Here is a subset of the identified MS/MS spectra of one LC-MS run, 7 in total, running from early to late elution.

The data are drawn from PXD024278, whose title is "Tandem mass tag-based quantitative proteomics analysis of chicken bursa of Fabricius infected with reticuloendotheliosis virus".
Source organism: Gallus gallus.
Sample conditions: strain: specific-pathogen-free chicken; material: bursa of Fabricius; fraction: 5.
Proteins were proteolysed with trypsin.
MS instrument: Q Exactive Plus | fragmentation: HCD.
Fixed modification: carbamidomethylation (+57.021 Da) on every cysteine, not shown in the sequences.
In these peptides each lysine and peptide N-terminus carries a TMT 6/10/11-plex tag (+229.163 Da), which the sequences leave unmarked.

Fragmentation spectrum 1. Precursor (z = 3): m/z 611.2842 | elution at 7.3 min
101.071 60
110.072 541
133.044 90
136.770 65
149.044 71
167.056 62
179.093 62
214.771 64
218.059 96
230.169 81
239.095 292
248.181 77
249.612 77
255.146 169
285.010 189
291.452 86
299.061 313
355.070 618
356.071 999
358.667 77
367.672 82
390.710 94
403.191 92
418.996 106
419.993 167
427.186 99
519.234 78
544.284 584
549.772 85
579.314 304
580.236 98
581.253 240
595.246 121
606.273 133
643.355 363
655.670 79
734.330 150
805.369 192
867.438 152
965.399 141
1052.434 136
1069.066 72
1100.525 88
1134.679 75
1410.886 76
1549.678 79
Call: ECSQACSHVGSQPR
Assignment confidence: 99%
PTMs: only the fixed ones
Formula: C69[13C]4H119N24[15N]O26S2
Precursor mass error: +0.2 ppm
Intensity explained: 39%
Fragment assignments:
101.071 60 Imm-Q
110.072 541 Imm-H
133.044 90 Imm-C(cam)
136.770 65 unknown
149.044 71 unknown
167.056 62 unknown
179.093 62 unknown
214.771 64 unknown
218.059 96 unknown
230.169 81 tag ion
239.095 292 unknown
248.181 77 unknown
249.612 77 unknown
255.146 169 y2-NH3+
285.010 189 unknown
291.452 86 unknown
299.061 313 unknown
355.070 618 unknown
356.071 999 unknown
358.667 77 unknown
367.672 82 unknown
390.710 94 y7++
403.191 92 unknown
418.996 106 unknown
419.993 167 unknown
427.186 99 unknown
519.234 78 b2+
544.284 584 y5+
549.772 85 unknown
579.314 304 unknown
580.236 98 unknown
581.253 240 unknown
595.246 121 b8++
606.273 133 b3+
643.355 363 y6+
655.670 79 unknown
734.330 150 b4+
805.369 192 b5+
867.438 152 y8+
965.399 141 b6+
1052.434 136 b7+
1069.066 72 unknown
1100.525 88 unknown
1134.679 75 unknown
1410.886 76 unknown
1549.678 79 unknown

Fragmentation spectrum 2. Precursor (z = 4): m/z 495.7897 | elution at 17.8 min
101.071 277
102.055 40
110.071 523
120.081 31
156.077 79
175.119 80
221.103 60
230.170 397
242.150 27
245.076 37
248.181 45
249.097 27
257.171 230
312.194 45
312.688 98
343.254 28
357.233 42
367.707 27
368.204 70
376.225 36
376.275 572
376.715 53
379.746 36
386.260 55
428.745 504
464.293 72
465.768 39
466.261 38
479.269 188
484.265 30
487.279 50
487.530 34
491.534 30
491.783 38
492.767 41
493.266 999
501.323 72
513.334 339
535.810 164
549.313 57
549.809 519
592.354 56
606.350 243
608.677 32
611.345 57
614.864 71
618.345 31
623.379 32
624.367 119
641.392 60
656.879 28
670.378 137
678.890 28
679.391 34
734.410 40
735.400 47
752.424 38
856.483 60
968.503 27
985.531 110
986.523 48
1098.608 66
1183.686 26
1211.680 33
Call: RQNLDEILQQHK
Assignment confidence: 99%
PTMs: only the fixed ones
Formula: C80[13C]8H148N24[15N]2O25
Precursor mass error: -1.1 ppm
Intensity explained: 75%
Fragment assignments:
101.071 277 Imm-Q
102.055 40 Imm-E
110.071 523 Imm-H
120.081 31 unknown
156.077 79 unknown
175.119 80 unknown
221.103 60 unknown
230.170 397 tag ion
242.150 27 int(LQ)
245.076 37 int(DE)
248.181 45 unknown
249.097 27 unknown
257.171 230 y2++
312.194 45 unknown
312.688 98 y3-NH3++
343.254 28 unknown
357.233 42 unknown
367.707 27 unknown
368.204 70 unknown
376.225 36 unknown
376.275 572 y1+
376.715 53 y4-NH3++
379.746 36 unknown
386.260 55 unknown
428.745 504 b5++
464.293 72 unknown
465.768 39 unknown
466.261 38 unknown
479.269 188 unknown
484.265 30 b6-H2O++
487.279 50 unknown
487.530 34 unknown
491.534 30 prec-NH3++++
491.783 38 prec-NH3++++ iso1
492.767 41 unknown
493.266 999 b6++
501.323 72 unknown
513.334 339 y2+
535.810 164 unknown
549.313 57 unknown
549.809 519 b7++
592.354 56 unknown
606.350 243 b8++
608.677 32 unknown
611.345 57 b3-NH3+
614.864 71 unknown
618.345 31 unknown
623.379 32 y3-H2O+
624.367 119 y3-NH3+
641.392 60 y3+
656.879 28 unknown
670.378 137 b9++
678.890 28 unknown
679.391 34 unknown
734.410 40 b10++
735.400 47 unknown
752.424 38 y4-NH3+
856.483 60 b5+
968.503 27 b6-NH3+
985.531 110 b6+
986.523 48 unknown
1098.608 66 b7+
1183.686 26 unknown
1211.680 33 unknown

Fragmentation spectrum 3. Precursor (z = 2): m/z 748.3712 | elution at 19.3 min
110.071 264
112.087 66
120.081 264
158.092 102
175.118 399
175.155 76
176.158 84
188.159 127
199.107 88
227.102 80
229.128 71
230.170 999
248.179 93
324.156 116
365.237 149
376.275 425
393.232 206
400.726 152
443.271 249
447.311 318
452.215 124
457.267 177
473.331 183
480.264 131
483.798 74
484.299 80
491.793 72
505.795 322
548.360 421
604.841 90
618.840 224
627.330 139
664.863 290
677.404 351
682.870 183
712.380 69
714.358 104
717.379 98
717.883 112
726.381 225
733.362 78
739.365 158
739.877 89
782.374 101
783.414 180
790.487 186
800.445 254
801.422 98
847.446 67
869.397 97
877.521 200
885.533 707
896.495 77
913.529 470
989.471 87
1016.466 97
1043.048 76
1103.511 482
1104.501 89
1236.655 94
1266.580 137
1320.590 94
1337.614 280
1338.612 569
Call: YSFSSTSNFAR
Assignment confidence: 99%
PTMs: only the fixed ones
Formula: C64[13C]4H99N16[15N]O21
Precursor mass error: -1.8 ppm
Intensity explained: 29%
Fragment assignments:
110.071 264 unknown
112.087 66 Imm-R-NH3
120.081 264 Imm-F
158.092 102 y1-NH3+
175.118 399 y1+
175.155 76 unknown
176.158 84 unknown
188.159 127 unknown
199.107 88 unknown
227.102 80 unknown
229.128 71 y2-NH3+
230.170 999 tag ion
248.179 93 unknown
324.156 116 unknown
365.237 149 a1+
376.275 425 unknown
393.232 206 b1+
400.726 152 unknown
443.271 249 unknown
447.311 318 unknown
452.215 124 unknown
457.267 177 unknown
473.331 183 unknown
480.264 131 b2+
483.798 74 unknown
484.299 80 unknown
491.793 72 unknown
505.795 322 unknown
548.360 421 unknown
604.841 90 unknown
618.840 224 unknown
627.330 139 b3+
664.863 290 unknown
677.404 351 unknown
682.870 183 unknown
712.380 69 unknown
714.358 104 b4+
717.379 98 unknown
717.883 112 unknown
726.381 225 unknown
733.362 78 unknown
739.365 158 prec-H2O++
739.877 89 unknown
782.374 101 y7+
783.414 180 unknown
790.487 186 unknown
800.445 254 unknown
801.422 98 unknown
847.446 67 unknown
869.397 97 y8+
877.521 200 unknown
885.533 707 unknown
896.495 77 unknown
913.529 470 unknown
989.471 87 b7+
1016.466 97 y9+
1043.048 76 unknown
1103.511 482 b8+
1104.501 89 unknown
1236.655 94 unknown
1266.580 137 unknown
1320.590 94 unknown
1337.614 280 unknown
1338.612 569 unknown
Looks chimeric with: EREVGIPPEQSLETAK/3 at m/z 747.75, with y1+ (376.275); y2+ (447.311); y3+ (548.360); y5+ (790.487); b5+ (800.445); b6+ (913.529)

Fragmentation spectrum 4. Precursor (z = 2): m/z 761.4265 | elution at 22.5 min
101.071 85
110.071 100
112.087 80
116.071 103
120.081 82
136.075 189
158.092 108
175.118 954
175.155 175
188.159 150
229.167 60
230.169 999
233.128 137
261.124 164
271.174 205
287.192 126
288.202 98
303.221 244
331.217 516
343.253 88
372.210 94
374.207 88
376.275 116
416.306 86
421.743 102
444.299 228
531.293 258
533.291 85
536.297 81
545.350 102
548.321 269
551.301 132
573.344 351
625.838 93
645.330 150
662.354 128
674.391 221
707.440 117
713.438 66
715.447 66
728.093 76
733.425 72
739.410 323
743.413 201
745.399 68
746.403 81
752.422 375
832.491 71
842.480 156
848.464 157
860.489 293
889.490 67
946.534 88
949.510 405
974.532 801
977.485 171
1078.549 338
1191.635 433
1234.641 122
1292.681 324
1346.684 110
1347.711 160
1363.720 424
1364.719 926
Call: TLETSVNPYLR
Assignment confidence: 99%
PTMs: only the fixed ones
Formula: C65[13C]4H113N16[15N]O21
Precursor mass error: -1.1 ppm
Intensity explained: 66%
Fragment assignments:
101.071 85 unknown
110.071 100 unknown
112.087 80 Imm-R-NH3
116.071 103 unknown
120.081 82 unknown
136.075 189 Imm-Y
158.092 108 y1-NH3+
175.118 954 y1+
175.155 175 unknown
188.159 150 unknown
229.167 60 unknown
230.169 999 tag ion
233.128 137 int(PY-CO)
261.124 164 int(PY)
271.174 205 y2-NH3+
287.192 126 unknown
288.202 98 y2+
303.221 244 a1+
331.217 516 b1+
343.253 88 unknown
372.210 94 unknown
374.207 88 int(PYL)
376.275 116 unknown
416.306 86 a2+
421.743 102 unknown
444.299 228 b2+
531.293 258 y4-NH3+
533.291 85 unknown
536.297 81 unknown
545.350 102 a3+
548.321 269 y4+
551.301 132 unknown
573.344 351 b3+
625.838 93 unknown
645.330 150 y5-NH3+
662.354 128 y5+
674.391 221 b4+
707.440 117 unknown
713.438 66 unknown
715.447 66 unknown
728.093 76 unknown
733.425 72 unknown
739.410 323 unknown
743.413 201 b5-H2O+
745.399 68 unknown
746.403 81 unknown
752.422 375 prec-H2O++
832.491 71 a6+
842.480 156 b6-H2O+
848.464 157 y7+
860.489 293 b6+
889.490 67 unknown
946.534 88 a7+
949.510 405 y8+
974.532 801 b7+
977.485 171 unknown
1078.549 338 y9+
1191.635 433 y10+
1234.641 122 b9+
1292.681 324 unknown
1346.684 110 unknown
1347.711 160 unknown
1363.720 424 unknown
1364.719 926 unknown

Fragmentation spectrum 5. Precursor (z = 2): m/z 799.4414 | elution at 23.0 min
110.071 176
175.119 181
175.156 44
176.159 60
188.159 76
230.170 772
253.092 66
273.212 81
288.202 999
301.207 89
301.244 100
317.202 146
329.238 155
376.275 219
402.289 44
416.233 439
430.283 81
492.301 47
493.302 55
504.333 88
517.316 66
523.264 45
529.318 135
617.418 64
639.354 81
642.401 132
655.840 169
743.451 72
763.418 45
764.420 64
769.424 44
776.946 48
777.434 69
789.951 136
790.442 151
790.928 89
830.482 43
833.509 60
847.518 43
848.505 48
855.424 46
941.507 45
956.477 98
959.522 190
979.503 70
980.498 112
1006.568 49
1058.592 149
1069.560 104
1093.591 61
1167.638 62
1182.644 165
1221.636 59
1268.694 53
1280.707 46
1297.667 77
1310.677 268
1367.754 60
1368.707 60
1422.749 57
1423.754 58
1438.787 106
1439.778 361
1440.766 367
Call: ADILTSEVHDLR
Assignment confidence: 99%
PTMs: only the fixed ones
Formula: C66[13C]4H117N18[15N]O23
Precursor mass error: +0.5 ppm
Intensity explained: 60%
Fragment assignments:
110.071 176 Imm-H
175.119 181 y1+
175.156 44 unknown
176.159 60 unknown
188.159 76 unknown
230.170 772 tag ion
253.092 66 int(HD)
273.212 81 a1+
288.202 999 y2+
301.207 89 b1+
301.244 100 unknown
317.202 146 unknown
329.238 155 unknown
376.275 219 unknown
402.289 44 unknown
416.233 439 b2+
430.283 81 unknown
492.301 47 unknown
493.302 55 unknown
504.333 88 unknown
517.316 66 unknown
523.264 45 y4-NH3+
529.318 135 b3+
617.418 64 unknown
639.354 81 y5+
642.401 132 b4+
655.840 169 b10++
743.451 72 b5+
763.418 45 unknown
764.420 64 unknown
769.424 44 unknown
776.946 48 unknown
777.434 69 unknown
789.951 136 unknown
790.442 151 prec-H2O++
790.928 89 prec-NH3++
830.482 43 b6+
833.509 60 unknown
847.518 43 unknown
848.505 48 unknown
855.424 46 y7+
941.507 45 b7-H2O+
956.477 98 y8+
959.522 190 b7+
979.503 70 unknown
980.498 112 unknown
1006.568 49 unknown
1058.592 149 b8+
1069.560 104 y9+
1093.591 61 unknown
1167.638 62 unknown
1182.644 165 y10+
1221.636 59 unknown
1268.694 53 unknown
1280.707 46 unknown
1297.667 77 y11+
1310.677 268 b10+
1367.754 60 unknown
1368.707 60 unknown
1422.749 57 unknown
1423.754 58 b11+
1438.787 106 unknown
1439.778 361 unknown
1440.766 367 unknown

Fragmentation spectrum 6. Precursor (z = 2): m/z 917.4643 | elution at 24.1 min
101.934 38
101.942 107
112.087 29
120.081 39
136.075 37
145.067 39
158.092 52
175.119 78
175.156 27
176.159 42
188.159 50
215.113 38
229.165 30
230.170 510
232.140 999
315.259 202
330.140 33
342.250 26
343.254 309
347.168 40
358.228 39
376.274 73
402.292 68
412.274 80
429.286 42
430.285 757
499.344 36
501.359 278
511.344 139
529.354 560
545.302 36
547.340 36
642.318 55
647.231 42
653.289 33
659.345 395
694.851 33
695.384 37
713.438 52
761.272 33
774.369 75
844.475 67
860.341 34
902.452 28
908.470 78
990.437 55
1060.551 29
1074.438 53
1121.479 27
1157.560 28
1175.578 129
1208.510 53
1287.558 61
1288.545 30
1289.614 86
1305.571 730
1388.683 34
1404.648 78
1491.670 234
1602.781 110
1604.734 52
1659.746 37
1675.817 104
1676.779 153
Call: LSVPSMSEDNVVDGR
Assignment confidence: 99%
PTMs: only the fixed ones
Formula: C73[13C]4H129N20[15N]O28S
Precursor mass error: -0.0 ppm
Intensity explained: 84%
Fragment assignments:
101.934 38 unknown
101.942 107 unknown
112.087 29 Imm-R-NH3
120.081 39 unknown
136.075 37 unknown
145.067 39 unknown
158.092 52 y1-NH3+
175.119 78 y1+
175.156 27 unknown
176.159 42 unknown
188.159 50 unknown
215.113 38 y2-NH3+
229.165 30 unknown
230.170 510 tag ion
232.140 999 y2+
315.259 202 a1+
330.140 33 y3-NH3+
342.250 26 unknown
343.254 309 b1+
347.168 40 y3+
358.228 39 unknown
376.274 73 unknown
402.292 68 a2+
412.274 80 b2-H2O+
429.286 42 unknown
430.285 757 b2+
499.344 36 unknown
501.359 278 a3+
511.344 139 b3-H2O+
529.354 560 b3+
545.302 36 y5+
547.340 36 unknown
642.318 55 y6-NH3+
647.231 42 int(PSMSED)
653.289 33 y12++
659.345 395 y6+
694.851 33 unknown
695.384 37 unknown
713.438 52 b5+
761.272 33 unknown
774.369 75 y7+
844.475 67 b6+
860.341 34 unknown
902.452 28 unknown
908.470 78 unknown
990.437 55 y9+
1060.551 29 b8+
1074.438 53 unknown
1121.479 27 y10+
1157.560 28 b9-H2O+
1175.578 129 b9+
1208.510 53 y11+
1287.558 61 y12-H2O+
1288.545 30 y12-NH3+
1289.614 86 b10+
1305.571 730 y12+
1388.683 34 b11+
1404.648 78 y13+
1491.670 234 y14+
1602.781 110 b13+
1604.734 52 unknown
1659.746 37 unknown
1675.817 104 unknown
1676.779 153 unknown

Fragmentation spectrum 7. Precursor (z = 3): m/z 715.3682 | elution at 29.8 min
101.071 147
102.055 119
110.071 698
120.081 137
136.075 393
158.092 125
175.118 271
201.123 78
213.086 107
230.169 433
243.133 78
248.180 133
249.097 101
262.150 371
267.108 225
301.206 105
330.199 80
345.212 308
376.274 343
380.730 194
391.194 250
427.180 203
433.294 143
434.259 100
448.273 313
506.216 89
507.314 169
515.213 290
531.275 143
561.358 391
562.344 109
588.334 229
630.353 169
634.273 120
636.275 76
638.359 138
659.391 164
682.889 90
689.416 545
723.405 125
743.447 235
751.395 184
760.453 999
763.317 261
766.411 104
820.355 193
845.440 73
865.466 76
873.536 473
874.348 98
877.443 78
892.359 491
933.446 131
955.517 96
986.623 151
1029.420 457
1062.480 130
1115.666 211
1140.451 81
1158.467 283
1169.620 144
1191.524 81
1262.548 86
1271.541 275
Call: AFLQAILEHEEQDESR
Assignment confidence: 99%
PTMs: only the fixed ones
Formula: C90[13C]4H147N24[15N]O32
Precursor mass error: +3.7 ppm
Intensity explained: 65%
Fragment assignments:
101.071 147 Imm-Q
102.055 119 Imm-E
110.071 698 Imm-H
120.081 137 Imm-F
136.075 393 unknown
158.092 125 y1-NH3+
175.118 271 y1+
201.123 78 unknown
213.086 107 unknown
230.169 433 tag ion
243.133 78 int(LE)
248.180 133 unknown
249.097 101 int(EH-H2O)
262.150 371 y2+
267.108 225 int(EH)
301.206 105 b1+
330.199 80 unknown
345.212 308 unknown
376.274 343 unknown
380.730 194 unknown
391.194 250 y3+
427.180 203 unknown
433.294 143 unknown
434.259 100 unknown
448.273 313 b2+
506.216 89 y4+
507.314 169 unknown
515.213 290 y8++
531.275 143 unknown
561.358 391 b3+
562.344 109 unknown
588.334 229 unknown
630.353 169 unknown
634.273 120 y5+
636.275 76 y10++
638.359 138 unknown
659.391 164 unknown
682.889 90 unknown
689.416 545 b4+
723.405 125 unknown
743.447 235 unknown
751.395 184 unknown
760.453 999 b5+
763.317 261 y6+
766.411 104 unknown
820.355 193 unknown
845.440 73 unknown
865.466 76 unknown
873.536 473 b6+
874.348 98 y7-H2O+
877.443 78 b13++
892.359 491 y7+
933.446 131 b14-NH3++
955.517 96 unknown
986.623 151 b7+
1029.420 457 y8+
1062.480 130 unknown
1115.666 211 b8+
1140.451 81 y9-H2O+
1158.467 283 y9+
1169.620 144 unknown
1191.524 81 unknown
1262.548 86 unknown
1271.541 275 y10+